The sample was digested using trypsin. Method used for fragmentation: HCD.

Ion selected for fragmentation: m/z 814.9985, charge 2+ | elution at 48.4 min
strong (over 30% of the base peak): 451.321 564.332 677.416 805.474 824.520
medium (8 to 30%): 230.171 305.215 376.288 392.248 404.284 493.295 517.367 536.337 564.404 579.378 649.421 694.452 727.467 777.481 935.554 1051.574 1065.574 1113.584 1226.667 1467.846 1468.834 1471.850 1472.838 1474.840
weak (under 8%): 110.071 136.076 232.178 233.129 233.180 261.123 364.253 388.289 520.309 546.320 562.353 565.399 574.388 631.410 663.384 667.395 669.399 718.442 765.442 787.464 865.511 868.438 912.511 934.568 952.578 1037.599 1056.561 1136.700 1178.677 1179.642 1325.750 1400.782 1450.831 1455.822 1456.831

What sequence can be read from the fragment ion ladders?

The precursor's neutral mass is 1627.982 Da, given m/z 814.9985 and charge 2+.

Reading the y ions from the C-terminus, with water plus a proton (19.018) as the start:
y1 451.321: +432.303 = K(+304.21)
y2 564.404: +113.083 = L/I
y3 727.467: +163.063 = Y
y4 824.520: +97.053 = P
y5 952.578: +128.058 = Q
y7 1136.700: +184.122 = possibly A + L/I
Step from the final y ion to the whole peptide (MH+): 492.29 = possibly S + T, after taking off the terminal +304.21

The b ions, taken from the N-terminus, build up from a proton (1.007):
b1 392.248: +391.241 = S with the terminal +304.21
b2 493.295: +101.047 = T
b3 564.332: +71.037 = A
b4 677.416: +113.084 = L/I
b5 805.474: +128.058 = Q
b(n) 1178.677: +373.203 = an unread stretch
The gap from the last b ion to the whole peptide (MH+, less water) is 432.30, which corresponds to K(+304.21)

The matching peptide is [TMTpro]-STALQPYIK[TMTpro]; 1627.979 Da is its calculated mass. The steps do not tell L from I, so the letters chosen there are not shown by the ladders.

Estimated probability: 0.99
What each peak is:
ion	m/z
immonium Y	136.076
int(PY-CO)	233.129
int(PY)	261.123
tag ion	305.215
a1	364.253
b1	392.248
y1	451.321
b2	493.295
a3	536.337
b3-H2O	546.320
b3	564.332
y2	564.404
a4	649.421
b4	677.416
y3	727.467
a5	777.481
b5-H2O	787.464
b5	805.474
y4	824.520
y5-NH3	935.554
y5	952.578
y7	1136.700
b8	1178.677